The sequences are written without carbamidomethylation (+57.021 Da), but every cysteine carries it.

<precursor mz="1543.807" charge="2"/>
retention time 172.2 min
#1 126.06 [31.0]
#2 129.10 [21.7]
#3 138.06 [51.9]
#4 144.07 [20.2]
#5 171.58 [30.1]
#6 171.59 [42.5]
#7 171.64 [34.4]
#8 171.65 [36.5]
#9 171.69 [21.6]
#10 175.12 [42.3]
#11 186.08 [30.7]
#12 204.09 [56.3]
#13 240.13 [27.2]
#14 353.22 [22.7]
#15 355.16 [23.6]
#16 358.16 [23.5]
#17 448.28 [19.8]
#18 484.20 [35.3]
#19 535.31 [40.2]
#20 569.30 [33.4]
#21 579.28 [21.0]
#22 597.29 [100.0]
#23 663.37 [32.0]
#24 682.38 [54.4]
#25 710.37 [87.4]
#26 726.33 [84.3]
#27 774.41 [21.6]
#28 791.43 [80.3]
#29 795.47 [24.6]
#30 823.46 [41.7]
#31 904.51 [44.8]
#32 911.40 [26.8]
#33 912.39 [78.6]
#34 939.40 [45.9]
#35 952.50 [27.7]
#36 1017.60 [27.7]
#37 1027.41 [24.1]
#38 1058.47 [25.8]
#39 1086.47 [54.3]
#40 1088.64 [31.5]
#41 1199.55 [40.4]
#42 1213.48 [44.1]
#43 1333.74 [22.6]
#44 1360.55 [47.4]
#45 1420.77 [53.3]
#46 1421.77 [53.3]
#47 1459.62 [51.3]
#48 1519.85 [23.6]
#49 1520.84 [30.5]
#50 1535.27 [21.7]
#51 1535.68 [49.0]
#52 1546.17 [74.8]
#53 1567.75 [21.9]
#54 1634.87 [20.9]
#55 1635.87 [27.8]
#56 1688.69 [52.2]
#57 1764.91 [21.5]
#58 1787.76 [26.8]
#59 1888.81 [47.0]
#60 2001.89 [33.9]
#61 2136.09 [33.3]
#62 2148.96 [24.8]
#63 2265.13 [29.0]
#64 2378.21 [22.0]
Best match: [Gln->pyro-Glu]-QKDELIIEGNSLEDVSSSAALIQQSTTVK - very strong
Modifications: cyclisation to pyroglutamate on the N-terminus | Intensity explained: 45% | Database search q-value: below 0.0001 | Protein match: Large ribosomal subunit protein uL6 (RpL9, Q5UAT1) | Position in protein: 138-166 | Observed mass: 3085.599 Da | Residues whose order the peaks leave open: Q1-K2, G9-E13, S17-A19, T26-K29
Peak annotations: y1-H2O at 129.10, b2 at 240.13, b3 at 355.16, DEL internal at 358.16, y4 at 448.28, b4 at 484.20, y5 at 535.31, a5 at 569.30, b5-H2O at 579.28, b5 at 597.29, y6 at 663.37, a6 at 682.38, b6 at 710.37, y7-NH3 at 774.41, y7 at 791.43, a7 at 795.47, b7 at 823.46, y8 at 904.51, b8 at 952.50, y9 at 1017.60, y10 at 1088.64, y13 at 1333.74, y14 at 1420.77, y14 M+1 at 1421.77, y15 at 1519.85, y15 M+1 at 1520.84, precursor-NH3++ at 1535.27, b14 at 1567.75, y16 at 1634.87, y16 M+1 at 1635.87

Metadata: Material from Bombyx mori was analysed. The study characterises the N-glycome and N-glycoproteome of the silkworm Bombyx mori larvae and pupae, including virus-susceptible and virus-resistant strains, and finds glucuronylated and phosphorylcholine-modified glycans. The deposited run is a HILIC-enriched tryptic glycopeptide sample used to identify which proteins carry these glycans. The sample: extract: HILIC glycopeptide enrichment, trypsin in-solution digest. Digested with trypsin. How were the spectra acquired? On Q Exactive HF, using HCD.